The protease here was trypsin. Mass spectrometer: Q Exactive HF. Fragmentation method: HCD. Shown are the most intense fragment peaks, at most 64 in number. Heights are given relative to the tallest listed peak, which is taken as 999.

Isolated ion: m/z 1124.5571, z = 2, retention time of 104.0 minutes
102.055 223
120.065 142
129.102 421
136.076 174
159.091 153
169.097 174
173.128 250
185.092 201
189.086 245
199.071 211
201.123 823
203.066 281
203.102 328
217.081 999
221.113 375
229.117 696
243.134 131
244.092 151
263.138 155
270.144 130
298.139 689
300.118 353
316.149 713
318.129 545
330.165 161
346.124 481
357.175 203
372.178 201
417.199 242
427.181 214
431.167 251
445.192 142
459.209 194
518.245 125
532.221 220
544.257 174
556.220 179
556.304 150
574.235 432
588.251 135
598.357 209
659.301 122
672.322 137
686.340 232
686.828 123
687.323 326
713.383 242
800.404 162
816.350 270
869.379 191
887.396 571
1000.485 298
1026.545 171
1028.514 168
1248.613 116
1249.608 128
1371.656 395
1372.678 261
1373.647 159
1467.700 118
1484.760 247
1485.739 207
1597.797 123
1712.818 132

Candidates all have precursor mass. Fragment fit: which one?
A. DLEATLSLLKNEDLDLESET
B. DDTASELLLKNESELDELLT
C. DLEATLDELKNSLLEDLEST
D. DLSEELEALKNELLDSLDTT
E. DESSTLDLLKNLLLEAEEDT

Which one? D, DLSEELEALKNELLDSLDTT.

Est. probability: 99%
Matched peaks: {"y1-H2O": 102.055, "y1": 120.065, "int. SE-CO": 189.086, "int. SE-H2O": 199.071, "a2": 201.123, "int. DS": 203.066, "y2-H2O": 203.102, "int. SE": 217.081, "y2": 221.113, "b2": 229.117, "int. EL": 243.134, "int. NE": 244.092, "b3-H2O": 298.139, "b3": 316.149, "y3-H2O": 318.129, "int. LSE": 330.165, "int. SEE": 346.124, "int. NEL": 357.175, "int. EEL": 372.178, "a4": 417.199, "b4-H2O": 427.181, "b4": 445.192, "int. LSEE": 459.209, "y5-H2O": 518.245, "b5-H2O": 556.220, "b5": 574.235, "b12(2+)": 686.340, "b6": 687.323, "b7": 816.350, "b8-H2O": 869.379, "b8": 887.396, "b9": 1000.485, "y11": 1248.613, "y11+i": 1249.608, "b12": 1371.656, "b13-NH3": 1467.700, "b13": 1484.760}